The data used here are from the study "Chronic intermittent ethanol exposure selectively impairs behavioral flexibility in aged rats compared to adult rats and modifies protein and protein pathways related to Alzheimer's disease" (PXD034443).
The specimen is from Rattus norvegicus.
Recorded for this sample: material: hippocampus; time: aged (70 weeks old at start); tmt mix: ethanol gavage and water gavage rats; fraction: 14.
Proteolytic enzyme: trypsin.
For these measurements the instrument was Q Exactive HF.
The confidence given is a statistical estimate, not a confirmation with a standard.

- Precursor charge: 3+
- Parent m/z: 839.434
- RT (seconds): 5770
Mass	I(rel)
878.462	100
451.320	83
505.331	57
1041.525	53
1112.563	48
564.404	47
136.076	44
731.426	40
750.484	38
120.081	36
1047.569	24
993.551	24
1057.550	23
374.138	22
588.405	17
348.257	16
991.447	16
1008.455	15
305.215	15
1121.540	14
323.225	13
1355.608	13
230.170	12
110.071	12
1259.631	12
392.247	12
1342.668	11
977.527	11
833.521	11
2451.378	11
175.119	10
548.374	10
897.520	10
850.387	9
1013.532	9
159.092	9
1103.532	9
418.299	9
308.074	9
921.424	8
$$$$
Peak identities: {"451.320": "y1", "564.404": "y2", "750.484": "y3", "897.520": "y4", "1057.550": "y5", "392.247": "b1", "505.331": "b2", "731.426": "b4", "878.462": "b5", "1041.525": "b6", "1112.563": "b7", "1259.631": "b8", "833.521": "y4-CH4SO", "993.551": "y5-CH4SO", "977.527": "b6-CH4SO", "1342.668": "b9-H2O", "1013.532": "a6", "308.074": "int. C[Carbamidomethyl]M[Oxidation]", "374.138": "int. PEM[Oxidation]", "120.081": "imm. F", "136.076": "imm. Y", "159.092": "imm. W", "305.215": "whole tag"}
First choice: [TMTpro]-SLPEM[Oxidation]YAFTVC[Carbamidomethyl]M[Oxidation]WLK[TMTpro] [99%]
Mods: a TMTpro tag on the N-terminus, oxidation on M5, carbamidomethylation on C11, oxidation on M12 and a TMTpro tag on K15 | Elemental formula: C103[13C]14H180N20[15N]4O30S3 | Share of listed intensity explained: 77% | Bonds covered: 12 of 14 | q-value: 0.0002 | Source protein: Neuronal pentraxin-1 (Nptx1, P47971) | Organism: Rattus norvegicus | Order not shown by the fragments: P3-E4, T9-V10